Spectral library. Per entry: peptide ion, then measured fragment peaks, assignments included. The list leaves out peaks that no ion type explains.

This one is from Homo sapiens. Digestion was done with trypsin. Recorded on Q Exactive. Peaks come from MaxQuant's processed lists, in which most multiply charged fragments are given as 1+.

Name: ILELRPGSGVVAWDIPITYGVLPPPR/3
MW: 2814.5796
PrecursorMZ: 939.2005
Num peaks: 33
159.091 8 imm. W
183.148 6 IP-CO internal
199.179 3 a2
211.143 5 IP internal
227.175 2 b2
294.180 1 PIT-H2O internal
302.113 3 WD internal
312.190 4 PIT internal
356.216 2 b3
369.225 2 y3
373.149 6 AWD internal
398.204 1 PGSGV internal
449.252 3 y4-NH3
466.276 40 y4
472.216 1 VAWD internal
511.801 2 b10²⁺
532.275 1 PITYG internal
579.359 10 y5
625.406 6 b5
678.431 2 y6
689.891 1 b13²⁺
735.449 12 y7
898.511 8 y8
999.557 15 y9
1022.599 12 b10
1112.650 3 y10
1121.665 15 b11
1192.704 22 b12
1209.695 100 y11
1322.783 2 y12
1437.808 7 y13
1493.807 48 b14
1606.891 36 b15
Est. probability: 0.99